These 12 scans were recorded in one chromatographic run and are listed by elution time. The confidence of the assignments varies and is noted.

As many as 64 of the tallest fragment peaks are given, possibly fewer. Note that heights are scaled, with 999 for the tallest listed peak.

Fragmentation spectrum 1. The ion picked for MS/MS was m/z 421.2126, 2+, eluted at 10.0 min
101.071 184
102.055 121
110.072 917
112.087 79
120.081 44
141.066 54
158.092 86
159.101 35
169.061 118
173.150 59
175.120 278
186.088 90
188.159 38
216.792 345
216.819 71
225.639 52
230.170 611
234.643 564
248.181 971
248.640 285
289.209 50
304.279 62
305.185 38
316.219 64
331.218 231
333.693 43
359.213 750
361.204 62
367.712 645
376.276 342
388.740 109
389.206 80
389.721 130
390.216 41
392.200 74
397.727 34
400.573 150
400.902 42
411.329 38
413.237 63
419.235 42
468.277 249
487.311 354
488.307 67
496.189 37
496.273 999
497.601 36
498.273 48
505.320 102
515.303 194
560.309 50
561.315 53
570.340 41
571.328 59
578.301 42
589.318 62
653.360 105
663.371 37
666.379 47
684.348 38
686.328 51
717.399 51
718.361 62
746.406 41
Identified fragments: none made
Sequence: no confident match

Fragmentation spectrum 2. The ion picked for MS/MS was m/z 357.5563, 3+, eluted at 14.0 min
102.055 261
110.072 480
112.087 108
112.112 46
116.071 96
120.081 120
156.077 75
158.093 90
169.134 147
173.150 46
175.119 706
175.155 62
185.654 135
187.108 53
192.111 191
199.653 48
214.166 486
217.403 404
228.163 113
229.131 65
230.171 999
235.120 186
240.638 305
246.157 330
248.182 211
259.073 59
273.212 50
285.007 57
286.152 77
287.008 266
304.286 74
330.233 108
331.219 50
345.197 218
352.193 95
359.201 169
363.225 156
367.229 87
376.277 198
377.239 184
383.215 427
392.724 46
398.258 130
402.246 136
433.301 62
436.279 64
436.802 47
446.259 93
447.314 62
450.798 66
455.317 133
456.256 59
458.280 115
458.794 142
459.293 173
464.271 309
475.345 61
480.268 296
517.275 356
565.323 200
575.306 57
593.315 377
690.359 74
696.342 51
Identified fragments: none made
Sequence: not identified

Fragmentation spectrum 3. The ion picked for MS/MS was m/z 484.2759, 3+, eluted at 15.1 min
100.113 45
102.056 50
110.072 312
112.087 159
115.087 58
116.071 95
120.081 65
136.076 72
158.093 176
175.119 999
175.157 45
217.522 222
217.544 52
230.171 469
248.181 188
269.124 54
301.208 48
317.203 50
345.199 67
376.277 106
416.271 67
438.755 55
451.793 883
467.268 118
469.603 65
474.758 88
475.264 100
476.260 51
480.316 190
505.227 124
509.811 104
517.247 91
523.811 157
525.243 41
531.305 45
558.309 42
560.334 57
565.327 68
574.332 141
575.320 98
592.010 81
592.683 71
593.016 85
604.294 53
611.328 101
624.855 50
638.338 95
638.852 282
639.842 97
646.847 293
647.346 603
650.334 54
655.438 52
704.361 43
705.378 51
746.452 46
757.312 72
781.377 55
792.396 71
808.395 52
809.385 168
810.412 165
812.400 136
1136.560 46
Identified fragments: y1 (175.119), y5 (575.320), y6 (704.361), y7++ (531.305), b3++ (438.755), b4++ (467.268), b5++ (523.811), b6++ (574.332), b7++ (638.852), y1-NH3 (158.093), b6-H2O++ (565.327), Imm-E (102.056), Imm-R-NH3 (112.087), tag ion (230.171)
Sequence: [TMT6plex]-C[Carbamidomethyl]K[TMT6plex]EGLTER, good
PTMs: a TMT 6/10/11-plex tag on the N-terminus, carbamidomethylation on C1 and a TMT 6/10/11-plex tag on K2; Precursor mass error: +3.0 ppm; Bonds covered: 7 of 7

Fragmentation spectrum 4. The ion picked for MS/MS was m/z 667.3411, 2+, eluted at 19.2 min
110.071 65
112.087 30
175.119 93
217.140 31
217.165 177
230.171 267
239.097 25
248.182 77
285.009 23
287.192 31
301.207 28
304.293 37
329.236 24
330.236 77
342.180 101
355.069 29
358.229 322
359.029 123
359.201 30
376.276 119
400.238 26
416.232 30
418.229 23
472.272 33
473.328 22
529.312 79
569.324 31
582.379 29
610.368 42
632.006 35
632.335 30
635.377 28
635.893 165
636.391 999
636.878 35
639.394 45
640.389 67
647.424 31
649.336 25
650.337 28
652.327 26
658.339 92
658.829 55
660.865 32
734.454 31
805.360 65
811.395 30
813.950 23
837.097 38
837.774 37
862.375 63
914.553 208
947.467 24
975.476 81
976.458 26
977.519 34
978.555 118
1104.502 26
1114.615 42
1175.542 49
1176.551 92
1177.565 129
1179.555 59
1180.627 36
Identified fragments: y1 (175.119), y3 (359.201), y5 (529.312), y6 (658.339), b1 (287.192), b2 (418.229), b6 (805.360), b8 (975.476), y3-NH3 (342.180), prec-NH3++ (658.829), Imm-R-NH3 (112.087), tag ion (230.171)
Sequence: [TMT6plex]-GMNSGEGLPSR, fair

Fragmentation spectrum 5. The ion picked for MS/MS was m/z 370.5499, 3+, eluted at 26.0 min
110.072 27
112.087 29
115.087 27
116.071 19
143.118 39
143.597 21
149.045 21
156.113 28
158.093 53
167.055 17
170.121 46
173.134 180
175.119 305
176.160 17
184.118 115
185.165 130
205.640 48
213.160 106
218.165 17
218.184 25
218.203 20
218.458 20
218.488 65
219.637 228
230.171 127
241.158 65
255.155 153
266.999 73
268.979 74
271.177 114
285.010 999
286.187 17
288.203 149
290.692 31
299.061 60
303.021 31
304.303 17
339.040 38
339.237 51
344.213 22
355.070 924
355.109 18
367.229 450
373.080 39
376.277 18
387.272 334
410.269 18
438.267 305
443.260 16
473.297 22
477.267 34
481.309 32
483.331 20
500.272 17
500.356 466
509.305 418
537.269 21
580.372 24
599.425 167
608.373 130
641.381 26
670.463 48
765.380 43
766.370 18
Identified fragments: none made
Sequence: no confident match
Part of the spectrum fits: [TMT6plex]-HAAVLVLR [z=3] - y1 (175.119), y2 (288.203), y3 (387.272), b2 (438.267), y4 (500.356), b3 (509.305), y5 (599.425), b4 (608.373), y6 (670.463)

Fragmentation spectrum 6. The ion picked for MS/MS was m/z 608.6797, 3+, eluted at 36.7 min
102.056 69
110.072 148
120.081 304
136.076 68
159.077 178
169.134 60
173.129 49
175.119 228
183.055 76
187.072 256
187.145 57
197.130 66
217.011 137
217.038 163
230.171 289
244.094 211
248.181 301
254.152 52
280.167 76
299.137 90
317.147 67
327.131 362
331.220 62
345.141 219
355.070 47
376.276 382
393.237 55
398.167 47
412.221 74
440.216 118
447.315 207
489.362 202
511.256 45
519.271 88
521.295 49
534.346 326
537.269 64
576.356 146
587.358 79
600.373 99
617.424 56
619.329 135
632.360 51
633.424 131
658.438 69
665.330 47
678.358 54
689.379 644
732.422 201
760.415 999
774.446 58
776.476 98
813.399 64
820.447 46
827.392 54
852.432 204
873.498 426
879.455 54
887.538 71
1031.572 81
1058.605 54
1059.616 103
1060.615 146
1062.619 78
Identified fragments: y1 (376.276), y2 (447.315), y3 (576.356), y5 (776.476), b3 (521.295), b6 (852.432), y3-NH3++ (280.167), Imm-E (102.056), Imm-F (120.081), tag ion (230.171)
Sequence: [TMT6plex]-SGFTTEPVTVEAK[TMT6plex], fair

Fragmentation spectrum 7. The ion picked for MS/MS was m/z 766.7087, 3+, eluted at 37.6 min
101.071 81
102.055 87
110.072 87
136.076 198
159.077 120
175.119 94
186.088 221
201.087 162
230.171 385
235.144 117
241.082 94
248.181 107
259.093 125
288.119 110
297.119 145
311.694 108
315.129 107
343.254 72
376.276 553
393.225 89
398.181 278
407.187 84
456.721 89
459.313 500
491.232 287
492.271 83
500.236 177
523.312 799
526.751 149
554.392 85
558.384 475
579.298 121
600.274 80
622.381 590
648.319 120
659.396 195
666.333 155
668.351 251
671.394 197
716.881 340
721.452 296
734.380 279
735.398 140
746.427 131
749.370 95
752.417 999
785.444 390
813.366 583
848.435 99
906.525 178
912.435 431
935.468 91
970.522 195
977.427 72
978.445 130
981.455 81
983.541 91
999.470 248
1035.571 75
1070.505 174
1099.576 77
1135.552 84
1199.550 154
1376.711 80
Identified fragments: y1 (376.276), y2 (523.312), y3 (622.381), y3++ (311.694), y4 (785.444), y4++ (393.225), y6 (970.522), y7 (1099.576), b2 (492.271), b3 (579.298), b4 (666.333), b5 (813.366), b6 (912.435), b7 (999.470), b8 (1070.505), b9 (1199.550), y2-CH4SO (459.313), y3-CH4SO (558.384), y6-CH4SO (906.525), y7-CH4SO (1035.571), y11-H2O++ (734.380), b4-H2O (648.319), b5-CH4SO (749.370), b6-CH4SO (848.435), b7-CH4SO (935.468), b7-H2O (981.455), b9-CH4SO (1135.552), int. SA (159.077), int. GQ (186.088), int. AE (201.087), int. EE-H2O (241.082), int. EE (259.093), int. SAE (288.119), int. EGQ-H2O (297.119), int. EGQ (315.129), Imm-Q (101.071), Imm-E (102.055), Imm-Y (136.076), tag ion (230.171)
Sequence: [TMT6plex]-DFSSM[Oxidation]VSAEEGQYVM[Oxidation]K[TMT6plex], firm
PTMs: a TMT 6/10/11-plex tag on the N-terminus, oxidation on M5, oxidation on M15 and a TMT 6/10/11-plex tag on K16; Precursor mass error: +3.5 ppm; Bonds covered: 13 of 15

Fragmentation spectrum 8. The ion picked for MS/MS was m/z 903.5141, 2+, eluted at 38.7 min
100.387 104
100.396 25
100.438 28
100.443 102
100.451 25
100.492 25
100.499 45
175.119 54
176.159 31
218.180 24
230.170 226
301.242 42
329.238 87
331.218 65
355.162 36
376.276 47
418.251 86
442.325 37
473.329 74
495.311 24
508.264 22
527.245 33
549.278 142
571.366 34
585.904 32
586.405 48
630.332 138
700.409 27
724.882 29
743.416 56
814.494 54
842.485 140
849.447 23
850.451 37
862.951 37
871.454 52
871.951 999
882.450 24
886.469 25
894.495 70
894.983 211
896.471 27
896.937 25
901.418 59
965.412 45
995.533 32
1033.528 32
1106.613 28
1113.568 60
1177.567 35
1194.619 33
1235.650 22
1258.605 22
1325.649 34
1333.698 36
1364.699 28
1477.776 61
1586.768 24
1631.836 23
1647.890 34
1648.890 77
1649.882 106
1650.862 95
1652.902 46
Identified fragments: none made
Sequence: no peptide assigned

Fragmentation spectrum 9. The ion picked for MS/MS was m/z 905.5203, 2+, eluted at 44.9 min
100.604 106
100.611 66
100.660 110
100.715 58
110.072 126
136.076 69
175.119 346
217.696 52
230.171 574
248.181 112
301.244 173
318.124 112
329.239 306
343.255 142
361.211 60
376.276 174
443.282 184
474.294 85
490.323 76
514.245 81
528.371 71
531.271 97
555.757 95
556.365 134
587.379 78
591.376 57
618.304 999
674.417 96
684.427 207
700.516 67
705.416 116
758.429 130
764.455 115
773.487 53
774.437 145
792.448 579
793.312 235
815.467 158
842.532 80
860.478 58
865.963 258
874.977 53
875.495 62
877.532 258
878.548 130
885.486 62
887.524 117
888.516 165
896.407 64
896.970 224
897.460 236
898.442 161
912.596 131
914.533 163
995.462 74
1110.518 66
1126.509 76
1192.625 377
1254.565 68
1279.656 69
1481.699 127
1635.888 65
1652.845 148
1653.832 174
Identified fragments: none made
Sequence: unassigned

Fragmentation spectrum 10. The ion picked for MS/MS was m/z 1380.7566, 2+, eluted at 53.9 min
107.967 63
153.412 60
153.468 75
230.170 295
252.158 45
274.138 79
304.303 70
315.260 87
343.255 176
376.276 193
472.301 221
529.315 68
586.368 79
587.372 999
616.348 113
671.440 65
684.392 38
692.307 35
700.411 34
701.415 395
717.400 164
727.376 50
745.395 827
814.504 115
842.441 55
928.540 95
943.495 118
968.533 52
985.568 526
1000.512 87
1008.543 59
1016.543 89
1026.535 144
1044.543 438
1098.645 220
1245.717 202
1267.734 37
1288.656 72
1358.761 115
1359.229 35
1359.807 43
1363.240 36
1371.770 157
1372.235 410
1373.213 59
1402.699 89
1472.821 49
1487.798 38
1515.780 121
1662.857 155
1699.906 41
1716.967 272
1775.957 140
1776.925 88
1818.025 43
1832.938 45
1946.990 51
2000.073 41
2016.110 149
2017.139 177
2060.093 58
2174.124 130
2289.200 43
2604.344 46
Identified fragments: y1 (376.276), y3 (587.372), y4 (701.415), y5 (814.504), y6 (928.540), y7 (985.568), y8 (1098.645), y9 (1245.717), y11 (1472.821), y13 (1716.967), y14 (1818.025), y16 (2016.110), y16++ (1008.543), y19 (2289.200), b1 (343.255), b2 (472.301), b3 (529.315), b4 (616.348), b5 (745.395), b6 (842.441), b7 (943.495), b8 (1044.543), b10 (1288.656), b11 (1402.699), b12 (1515.780), b13 (1662.857), b14 (1775.957), b15 (1832.938), b16 (1946.990), b17 (2060.093), b18 (2174.124), y4-NH3 (684.392), y7-NH3 (968.533), y13-NH3 (1699.906), b5-H2O (727.376), b8-H2O (1026.535), a1 (315.260), a5 (717.400), a8 (1016.543), a12 (1487.798), prec-H2O++ (1371.770), prec-NH3++ (1372.235), tag ion (230.170)
Sequence: [TMT6plex]-IEGSEPTTPFNLFIGNLNPNK[TMT6plex], firm
PTMs: a TMT 6/10/11-plex tag on the N-terminus and a TMT 6/10/11-plex tag on K21; Precursor mass error: +3.1 ppm; Bonds covered: 18 of 20

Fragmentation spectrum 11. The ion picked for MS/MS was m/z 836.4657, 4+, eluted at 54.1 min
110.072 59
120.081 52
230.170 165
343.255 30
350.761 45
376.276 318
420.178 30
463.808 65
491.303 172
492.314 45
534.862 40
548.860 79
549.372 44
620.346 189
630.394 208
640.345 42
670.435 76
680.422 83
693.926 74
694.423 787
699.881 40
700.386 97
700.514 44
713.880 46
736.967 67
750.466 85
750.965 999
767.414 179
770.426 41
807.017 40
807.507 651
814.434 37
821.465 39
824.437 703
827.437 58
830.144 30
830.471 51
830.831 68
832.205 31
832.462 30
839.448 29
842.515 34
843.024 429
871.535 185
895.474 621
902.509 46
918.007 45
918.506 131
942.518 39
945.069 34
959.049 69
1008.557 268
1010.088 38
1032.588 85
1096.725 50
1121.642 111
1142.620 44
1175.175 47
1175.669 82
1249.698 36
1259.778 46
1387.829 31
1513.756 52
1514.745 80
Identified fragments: y1 (376.276), y2 (491.303), y11++ (902.509), y12++ (959.049), y13++ (1032.588), b6 (942.518), b8 (1142.620), b9++ (640.345), b10++ (713.880), b11++ (770.426), b19+++ (918.506), prec-NH3++++ (832.205), Imm-H (110.072), Imm-F (120.081), tag ion (230.170), prec-NH3++++ isotope (832.462)
Sequence: [TMT6plex]-ELINNELSHFLEEIK[TMT6plex]EQEVVDK[TMT6plex], good
PTMs: a TMT 6/10/11-plex tag on the N-terminus, a TMT 6/10/11-plex tag on K15 and a TMT 6/10/11-plex tag on K22; Precursor mass error: +0.3 ppm; Bonds covered: 8 of 21
Probable co-eluting peptide: [TMT6plex]-LK[TMT6plex]PEGLYQLLAGFEDK[TMT6plex] [z=3] - y3 (620.346), b2 (700.514), y4 (767.414), y5 (824.437), y6 (895.474), y7 (1008.557), y8 (1121.642), y9 (1249.698), b7 (1259.778), b8 (1387.829)

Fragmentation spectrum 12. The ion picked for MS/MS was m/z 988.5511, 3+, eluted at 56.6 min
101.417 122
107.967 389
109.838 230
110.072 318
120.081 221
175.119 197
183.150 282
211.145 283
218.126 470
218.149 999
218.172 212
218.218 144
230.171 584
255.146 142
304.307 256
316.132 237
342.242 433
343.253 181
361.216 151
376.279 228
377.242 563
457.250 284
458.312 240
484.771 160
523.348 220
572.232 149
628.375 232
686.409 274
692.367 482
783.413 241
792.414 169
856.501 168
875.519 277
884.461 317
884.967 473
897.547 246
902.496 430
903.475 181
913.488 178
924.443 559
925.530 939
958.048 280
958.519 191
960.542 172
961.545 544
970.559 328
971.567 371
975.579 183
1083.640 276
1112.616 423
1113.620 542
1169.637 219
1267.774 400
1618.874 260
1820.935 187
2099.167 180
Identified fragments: y1 (376.279), y2 (523.348), y3 (686.409), y5 (856.501), y6 (970.559), y7 (1083.640), y9 (1267.774), b7 (913.488), b13++ (792.414), b15++ (884.461), Imm-H (110.072), Imm-F (120.081), tag ion (230.171), b15++ isotope (884.967), y6 isotope (971.567)
Sequence: [TMT6plex]-DLVSPGDFDAVTHLALINAVYFK[TMT6plex], good
PTMs: a TMT 6/10/11-plex tag on the N-terminus and a TMT 6/10/11-plex tag on K23; Precursor mass error: +3.5 ppm; Bonds covered: 10 of 22

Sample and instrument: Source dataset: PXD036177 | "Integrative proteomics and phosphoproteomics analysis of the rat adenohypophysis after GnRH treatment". Taxon: Rattus norvegicus. Proteolysis: trypsin. Instrument: Q Exactive HF, HCD.